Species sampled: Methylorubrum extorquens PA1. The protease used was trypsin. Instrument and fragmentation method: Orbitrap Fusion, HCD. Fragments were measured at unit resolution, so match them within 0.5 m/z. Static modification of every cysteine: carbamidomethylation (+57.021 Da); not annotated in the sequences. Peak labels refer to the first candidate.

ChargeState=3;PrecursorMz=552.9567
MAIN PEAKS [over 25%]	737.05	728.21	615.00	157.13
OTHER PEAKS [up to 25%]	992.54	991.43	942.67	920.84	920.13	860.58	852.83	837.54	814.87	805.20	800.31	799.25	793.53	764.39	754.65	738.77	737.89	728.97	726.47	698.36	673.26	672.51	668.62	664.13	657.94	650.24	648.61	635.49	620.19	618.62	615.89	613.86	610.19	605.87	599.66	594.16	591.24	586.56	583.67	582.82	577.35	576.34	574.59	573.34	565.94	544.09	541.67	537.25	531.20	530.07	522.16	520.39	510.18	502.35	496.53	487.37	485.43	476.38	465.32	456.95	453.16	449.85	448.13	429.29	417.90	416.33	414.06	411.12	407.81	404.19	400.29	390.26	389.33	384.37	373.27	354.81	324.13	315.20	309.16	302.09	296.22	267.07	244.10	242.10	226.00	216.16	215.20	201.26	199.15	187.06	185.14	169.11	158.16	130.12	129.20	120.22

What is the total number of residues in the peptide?
Peptide length = 15 residues.

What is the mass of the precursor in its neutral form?
M = (m/z − 1.00728) × 3 = 1655.848 Da.

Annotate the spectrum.
407.81 -> y7++, 672.51 -> y12++, 737.05 -> y13++ +E, 185.14 -> b2+ +AL, 728.21 -> b7+, 157.13 -> a2+, 615.00 -> y11++ or b6+, 664.13 -> b13++ or y12-NH3++

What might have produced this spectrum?
ALEDGELDAEAIVRR
Posterior probability: 99%